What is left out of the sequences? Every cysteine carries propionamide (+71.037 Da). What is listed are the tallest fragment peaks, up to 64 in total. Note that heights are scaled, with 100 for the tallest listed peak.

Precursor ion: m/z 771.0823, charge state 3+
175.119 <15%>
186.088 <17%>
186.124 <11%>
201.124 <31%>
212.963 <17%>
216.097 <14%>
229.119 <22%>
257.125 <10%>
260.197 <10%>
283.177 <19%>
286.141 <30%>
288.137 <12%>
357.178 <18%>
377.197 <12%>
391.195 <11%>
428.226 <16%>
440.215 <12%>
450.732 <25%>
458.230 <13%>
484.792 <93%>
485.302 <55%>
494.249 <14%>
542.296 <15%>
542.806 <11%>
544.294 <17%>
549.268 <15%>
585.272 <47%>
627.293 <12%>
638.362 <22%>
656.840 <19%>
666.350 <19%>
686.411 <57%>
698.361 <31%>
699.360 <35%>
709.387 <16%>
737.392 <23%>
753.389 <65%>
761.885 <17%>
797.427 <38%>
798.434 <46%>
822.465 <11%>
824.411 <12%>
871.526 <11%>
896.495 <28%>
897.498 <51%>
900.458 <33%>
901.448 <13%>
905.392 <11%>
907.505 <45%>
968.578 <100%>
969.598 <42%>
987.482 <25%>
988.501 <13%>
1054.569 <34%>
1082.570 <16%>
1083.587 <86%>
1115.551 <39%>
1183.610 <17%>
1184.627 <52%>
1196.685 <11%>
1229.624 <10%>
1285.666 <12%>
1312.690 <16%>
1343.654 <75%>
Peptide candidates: {"RP[Oxidation]SAPIDFSQIDPGKPESILK": "favoured, 70%", "none of these": "outside chance, 30%"}
Interpreted peaks:
175.119 <15%> = ?
186.088 <17%> = ?
186.124 <11%> = int. GK
201.124 <31%> = int. SI
212.963 <17%> = ?
216.097 <14%> = int. SQ
229.119 <22%> = int. ID
257.125 <10%> = ?
260.197 <10%> = y2+
283.177 <19%> = int. PGK
286.141 <30%> = ?
288.137 <12%> = ?
357.178 <18%> = int. QID
377.197 <12%> = b7++
391.195 <11%> = ?
428.226 <16%> = b4+
440.215 <12%> = ?
450.732 <25%> = b8++
458.230 <13%> = ?
484.792 <93%> = y9++
485.302 <55%> = ?
494.249 <14%> = b9++
542.296 <15%> = ?
542.806 <11%> = ?
544.294 <17%> = ?
549.268 <15%> = b10-H2O++
585.272 <47%> = ?
627.293 <12%> = ?
638.362 <22%> = b6+
656.840 <19%> = ?
666.350 <19%> = ?
686.411 <57%> = y6+
698.361 <31%> = ?
699.360 <35%> = ?
709.387 <16%> = ?
737.392 <23%> = ?
753.389 <65%> = b7+
761.885 <17%> = ?
797.427 <38%> = ?
798.434 <46%> = ?
822.465 <11%> = ?
824.411 <12%> = ?
871.526 <11%> = y8+
896.495 <28%> = ?
897.498 <51%> = ?
900.458 <33%> = b8+
901.448 <13%> = ?
905.392 <11%> = ?
907.505 <45%> = ?
968.578 <100%> = y9+
969.598 <42%> = ?
987.482 <25%> = b9+
988.501 <13%> = ?
1054.569 <34%> = ?
1082.570 <16%> = ?
1083.587 <86%> = ?
1115.551 <39%> = b10+
1183.610 <17%> = ?
1184.627 <52%> = ?
1196.685 <11%> = y11+
1229.624 <10%> = ?
1285.666 <12%> = ?
1312.690 <16%> = ?
1343.654 <75%> = b12+

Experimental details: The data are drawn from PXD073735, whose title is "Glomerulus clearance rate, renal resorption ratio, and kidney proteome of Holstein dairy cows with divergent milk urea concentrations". The sample derives from Bos taurus. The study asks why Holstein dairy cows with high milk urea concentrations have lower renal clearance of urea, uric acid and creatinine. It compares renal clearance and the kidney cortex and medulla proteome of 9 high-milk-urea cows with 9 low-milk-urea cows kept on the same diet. The peptides result from digestion with trypsin. Instrument of acquisition: Q Exactive HF.